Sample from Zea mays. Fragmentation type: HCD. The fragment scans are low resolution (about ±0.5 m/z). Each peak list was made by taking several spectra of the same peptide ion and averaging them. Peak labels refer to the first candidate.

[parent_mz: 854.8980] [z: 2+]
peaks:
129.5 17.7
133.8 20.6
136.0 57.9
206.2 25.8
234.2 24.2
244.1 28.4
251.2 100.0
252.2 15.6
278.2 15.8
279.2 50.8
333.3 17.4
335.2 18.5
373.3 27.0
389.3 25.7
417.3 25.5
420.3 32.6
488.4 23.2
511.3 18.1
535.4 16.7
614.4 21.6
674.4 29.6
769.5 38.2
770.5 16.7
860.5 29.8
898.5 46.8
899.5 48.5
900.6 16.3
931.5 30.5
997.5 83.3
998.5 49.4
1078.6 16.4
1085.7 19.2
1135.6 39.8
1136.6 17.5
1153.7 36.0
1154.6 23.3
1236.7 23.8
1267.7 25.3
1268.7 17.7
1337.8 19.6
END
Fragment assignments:
y2: 234.2
y3: 333.3
y4: 420.3
y5: 535.4
y7: 769.5
y8: 898.5
y9: 997.5
y11: 1153.7
y12: 1267.7
b2: 279.2
y10-H2O: 1078.6
a2: 251.2
Imm-Y: 136.0
y7 13C: 770.5
y9 13C: 998.5
y11 13C: 1154.6
y12 13C: 1268.7
Candidate peptides:
1. MFYNGVVESFDSVSK, probability 0.99
Bond coverage: 10 of 14 | Order taken from the database: M1-F2, G5-V6, S9-F10, S14-K15